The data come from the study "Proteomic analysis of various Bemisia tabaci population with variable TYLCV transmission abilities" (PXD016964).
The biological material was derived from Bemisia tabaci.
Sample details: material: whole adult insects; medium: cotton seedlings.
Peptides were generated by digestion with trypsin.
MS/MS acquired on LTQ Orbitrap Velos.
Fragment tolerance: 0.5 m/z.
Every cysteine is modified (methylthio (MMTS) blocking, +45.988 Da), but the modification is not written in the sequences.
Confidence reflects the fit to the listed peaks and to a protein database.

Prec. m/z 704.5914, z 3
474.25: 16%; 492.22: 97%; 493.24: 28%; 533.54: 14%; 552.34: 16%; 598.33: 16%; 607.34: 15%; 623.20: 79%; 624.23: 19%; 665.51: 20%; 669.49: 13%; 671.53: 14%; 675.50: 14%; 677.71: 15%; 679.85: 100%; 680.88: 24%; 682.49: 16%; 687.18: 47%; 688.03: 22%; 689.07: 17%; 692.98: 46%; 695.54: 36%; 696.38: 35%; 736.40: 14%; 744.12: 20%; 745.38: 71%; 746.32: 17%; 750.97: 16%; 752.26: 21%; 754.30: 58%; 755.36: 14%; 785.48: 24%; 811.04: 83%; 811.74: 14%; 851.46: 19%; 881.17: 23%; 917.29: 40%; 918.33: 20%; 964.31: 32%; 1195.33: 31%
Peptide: QCSQQMEQGEYMMPACR - 99%
Calculated monoisotopic mass: 2110.7531 Da
Precursor error: -0.4 ppm
Explained intensity: 59%
Bond coverage: 8 of 16
Measured neutral mass: 2110.752 Da
Residues whose order the peaks leave open: Q1-M6, P14-R17
Annotation:
474.25: 16% <y(4)-H2O>; 492.22: 97% <y(4)>; 493.24: 28% <?>; 533.54: 14% <b(9)^2+>; 552.34: 16% <y(9)^2+>; 598.33: 16% <b(10)^2+>; 607.34: 15% <y(10)-H2O^2+>; 623.20: 79% <y(5)>; 624.23: 19% <y(5) isotope>; 665.51: 20% <?>; 669.49: 13% <?>; 671.53: 14% <?>; 675.50: 14% <?>; 677.71: 15% <?>; 679.85: 100% <b(11)^2+>; 680.88: 24% <?>; 682.49: 16% <?>; 687.18: 47% <?>; 688.03: 22% <?>; 689.07: 17% <?>; 692.98: 46% <?>; 695.54: 36% <?>; 696.38: 35% <?>; 736.40: 14% <?>; 744.12: 20% <?>; 745.38: 71% <b(12)^2+>; 746.32: 17% <?>; 750.97: 16% <?>; 752.26: 21% <b(6)>; 754.30: 58% <y(6)>; 755.36: 14% <y(6) isotope>; 785.48: 24% <?>; 811.04: 83% <b(13)^2+>; 811.74: 14% <?>; 851.46: 19% <?>; 881.17: 23% <b(7)>; 917.29: 40% <y(7)>; 918.33: 20% <y(7) isotope>; 964.31: 32% <?>; 1195.33: 31% <b(10)>